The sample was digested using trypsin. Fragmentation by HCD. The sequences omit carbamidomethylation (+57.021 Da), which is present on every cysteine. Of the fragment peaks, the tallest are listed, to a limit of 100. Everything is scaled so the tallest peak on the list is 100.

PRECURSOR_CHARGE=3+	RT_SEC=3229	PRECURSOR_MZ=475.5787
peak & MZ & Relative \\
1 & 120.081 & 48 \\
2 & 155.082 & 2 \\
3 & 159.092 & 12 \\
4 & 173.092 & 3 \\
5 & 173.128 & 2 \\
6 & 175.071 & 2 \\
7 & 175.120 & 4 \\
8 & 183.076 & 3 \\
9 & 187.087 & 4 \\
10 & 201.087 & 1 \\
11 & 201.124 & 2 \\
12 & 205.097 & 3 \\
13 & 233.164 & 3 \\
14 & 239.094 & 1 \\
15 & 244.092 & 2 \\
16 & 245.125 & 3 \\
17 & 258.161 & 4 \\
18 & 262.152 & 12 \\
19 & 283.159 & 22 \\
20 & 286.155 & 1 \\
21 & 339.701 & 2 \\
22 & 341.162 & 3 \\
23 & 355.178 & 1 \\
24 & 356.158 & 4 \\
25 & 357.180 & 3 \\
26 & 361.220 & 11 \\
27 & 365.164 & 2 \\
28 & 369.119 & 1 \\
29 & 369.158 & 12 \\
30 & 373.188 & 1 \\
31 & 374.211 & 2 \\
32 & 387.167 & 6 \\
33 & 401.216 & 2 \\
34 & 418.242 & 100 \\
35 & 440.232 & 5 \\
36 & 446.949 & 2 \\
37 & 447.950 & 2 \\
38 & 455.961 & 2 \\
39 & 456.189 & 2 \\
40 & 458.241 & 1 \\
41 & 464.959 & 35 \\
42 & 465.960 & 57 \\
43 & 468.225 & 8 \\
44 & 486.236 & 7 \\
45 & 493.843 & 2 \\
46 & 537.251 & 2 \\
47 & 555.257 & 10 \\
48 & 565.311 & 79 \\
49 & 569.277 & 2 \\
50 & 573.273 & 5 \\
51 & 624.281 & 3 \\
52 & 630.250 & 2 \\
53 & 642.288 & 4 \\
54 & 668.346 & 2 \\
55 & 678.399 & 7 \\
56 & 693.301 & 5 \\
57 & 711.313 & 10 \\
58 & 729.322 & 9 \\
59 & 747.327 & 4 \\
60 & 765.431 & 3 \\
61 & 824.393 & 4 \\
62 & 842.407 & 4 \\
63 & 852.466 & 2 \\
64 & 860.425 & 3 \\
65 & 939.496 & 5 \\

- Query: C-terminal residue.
  Arginine, R.

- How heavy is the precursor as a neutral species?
  By the relation M = (m/z − 1.00728) × 3, M is 1423.714 Da.

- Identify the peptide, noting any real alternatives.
  EAWVSSSLFGVSR (prob. 0.99)

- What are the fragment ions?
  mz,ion
120.081,imm F
159.092,imm W
173.092,a2
173.128,int(SL-CO)
175.071,int(SS)
175.120,y1
183.076,b2-H2O
201.087,b2
201.124,int(SL)
205.097,int(FG)
245.125,y2-NH3
258.161,int(WV-CO)
262.152,y2
283.159,y5++
286.155,int(WV)
339.701,y6++
355.178,int(WVS-H2O)
361.220,y3
369.158,b3-H2O
373.188,int(WVS)
374.211,y7-H2O++
387.167,b3
401.216,y4-NH3
418.242,y4
458.241,a4
468.225,b4-H2O
486.236,b4
555.257,b5-H2O
565.311,y5
573.273,b5
642.288,b6-H2O
678.399,y6
729.322,b7-H2O
747.327,b7
765.431,y7
842.407,b8-H2O
852.466,y8
860.425,b8
939.496,y9

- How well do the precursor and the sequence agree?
  The calculated m/z is 475.5771, so the error is +3.3 ppm.

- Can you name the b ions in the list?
  b2, b3, b4, b5, b7 and b8.

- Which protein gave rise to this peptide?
  PRELI domain-containing protein 1, mitochondrial (PRELID1, Q9Y255), residues 129 to 141.

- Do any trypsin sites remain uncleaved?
  None were missed.